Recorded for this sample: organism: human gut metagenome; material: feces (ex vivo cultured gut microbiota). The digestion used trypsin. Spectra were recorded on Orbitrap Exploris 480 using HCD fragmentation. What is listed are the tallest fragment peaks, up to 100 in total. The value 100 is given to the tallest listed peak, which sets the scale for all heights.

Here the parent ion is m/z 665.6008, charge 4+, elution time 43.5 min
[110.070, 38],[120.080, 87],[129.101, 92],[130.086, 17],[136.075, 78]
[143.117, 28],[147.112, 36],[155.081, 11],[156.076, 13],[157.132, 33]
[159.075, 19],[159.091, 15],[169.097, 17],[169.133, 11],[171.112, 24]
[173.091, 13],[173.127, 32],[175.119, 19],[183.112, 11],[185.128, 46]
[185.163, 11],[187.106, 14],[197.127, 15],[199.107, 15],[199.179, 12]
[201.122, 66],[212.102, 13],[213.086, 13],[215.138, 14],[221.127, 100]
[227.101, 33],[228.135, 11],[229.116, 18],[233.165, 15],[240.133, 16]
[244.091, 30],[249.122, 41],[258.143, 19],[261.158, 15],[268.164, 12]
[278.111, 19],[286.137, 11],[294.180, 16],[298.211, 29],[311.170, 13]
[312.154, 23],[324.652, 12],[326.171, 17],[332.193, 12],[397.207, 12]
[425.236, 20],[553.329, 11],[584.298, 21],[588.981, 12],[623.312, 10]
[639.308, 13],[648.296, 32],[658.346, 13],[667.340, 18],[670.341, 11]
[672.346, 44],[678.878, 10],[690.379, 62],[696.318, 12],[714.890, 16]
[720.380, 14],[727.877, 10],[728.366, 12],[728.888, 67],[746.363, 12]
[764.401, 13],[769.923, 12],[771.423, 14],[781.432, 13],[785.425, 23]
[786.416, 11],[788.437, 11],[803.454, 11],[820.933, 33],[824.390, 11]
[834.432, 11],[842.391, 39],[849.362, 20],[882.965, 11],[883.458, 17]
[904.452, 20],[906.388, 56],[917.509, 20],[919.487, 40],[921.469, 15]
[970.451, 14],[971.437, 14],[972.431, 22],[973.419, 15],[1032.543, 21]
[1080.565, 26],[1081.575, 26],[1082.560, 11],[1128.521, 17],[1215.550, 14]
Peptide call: KGADLANSFKPDVIIALGGGSPM(ox)DAAK [90%]
Molecular formula: C116H191N31O38S
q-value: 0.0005
Neutral mass: 2658.374 Da
Peak annotations: y1+ = 147.11 | y6+ = 648.30 | y6++ = 324.65 | y9+ = 849.36 | y10+ = 906.39 | b7+ = 670.34 | b9+ = 904.45 | b10+ = 1032.54 | b13++ = 672.35 | b14++ = 728.89 | b15++ = 785.43 | b16++ = 820.93 | y1-H2O+ = 129.10 | y1-NH3+ = 130.09 | y2-NH3+ = 201.12 | y6-CH4SO+ = 584.30 | y10-CH4SO+ = 842.39 | b2-NH3+ = 169.10 | b3-NH3+ = 240.13 | b3-H2O++ = 120.08 | b14-NH3++ = 720.38 | GAD internal = 244.09 | IIA internal = 298.21 | PDV internal = 312.15 | PDVI internal = 425.24